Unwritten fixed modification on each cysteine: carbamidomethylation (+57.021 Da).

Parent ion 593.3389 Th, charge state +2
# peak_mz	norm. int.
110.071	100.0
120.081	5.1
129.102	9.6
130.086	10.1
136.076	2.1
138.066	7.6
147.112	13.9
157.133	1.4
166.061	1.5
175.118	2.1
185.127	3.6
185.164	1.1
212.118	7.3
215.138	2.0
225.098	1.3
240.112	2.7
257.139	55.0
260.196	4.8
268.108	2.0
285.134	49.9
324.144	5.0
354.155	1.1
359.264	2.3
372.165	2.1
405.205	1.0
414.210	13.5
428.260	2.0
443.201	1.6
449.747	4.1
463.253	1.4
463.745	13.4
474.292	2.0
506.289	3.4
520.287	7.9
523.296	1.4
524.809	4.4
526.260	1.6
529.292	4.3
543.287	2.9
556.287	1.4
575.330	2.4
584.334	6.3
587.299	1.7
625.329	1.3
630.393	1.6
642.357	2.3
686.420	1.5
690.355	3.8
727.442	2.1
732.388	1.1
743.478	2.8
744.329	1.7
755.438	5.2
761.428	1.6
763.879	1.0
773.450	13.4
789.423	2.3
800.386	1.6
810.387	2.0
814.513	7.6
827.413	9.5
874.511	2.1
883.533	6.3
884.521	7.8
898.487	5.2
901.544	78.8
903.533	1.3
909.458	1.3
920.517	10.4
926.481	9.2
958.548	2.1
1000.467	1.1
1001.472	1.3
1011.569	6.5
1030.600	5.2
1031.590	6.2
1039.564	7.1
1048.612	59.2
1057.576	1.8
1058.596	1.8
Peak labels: 110.071 -> H immonium | 120.081 -> F immonium | 129.102 -> y1-H2O | 130.086 -> y1-NH3 | 147.112 -> y1 | 157.133 -> internal-AL-CO | 185.127 -> internal-AL | 257.139 -> a2 | 260.196 -> y2 | 285.134 -> b2 | 354.155 -> b3-H2O | 359.264 -> y3 | 372.165 -> b3 | 405.205 -> b7-H2O++ | 414.210 -> b7++ | 428.260 -> internal-SALR | 443.201 -> b4 | 463.745 -> b8++ | 474.292 -> y4 | 520.287 -> b9++ | 524.809 -> y9++ | 556.287 -> b5 | 584.334 -> parent-H2O++ | 630.393 -> y5 | 743.478 -> y6 | 810.387 -> b7-NH3 | 814.513 -> y7 | 827.413 -> b7 | 883.533 -> y8-H2O | 884.521 -> y8-NH3 | 898.487 -> a8 | 901.544 -> y8 | 909.458 -> b8-NH3 | 926.481 -> b8 | 1011.569 -> a9 | 1030.600 -> y9-H2O | 1031.590 -> y9-NH3 | 1039.564 -> b9 | 1048.612 -> y9
Proposed sequence: HFSALRDVIK
P(correct): 99%
Modified residues: none
Elemental formula: C54H88N16O14
Calculated mass: 1184.6666 Da
Mass error: -2.8 ppm
Bond coverage: 9 of 9
Protein match: Kinesin-like protein KIF2C (KIF2C, Q99661)
Species: Homo sapiens
Neutral mass: 1184.663 Da
Order not fixed by the main ion series: none

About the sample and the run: The material is from Homo sapiens. Experimental condition: strain: HEK293; material: cells; extract: total proteome; method: SILAC labelling; fraction: 01. The digestion used trypsin. Note that fragmentation was by HCD.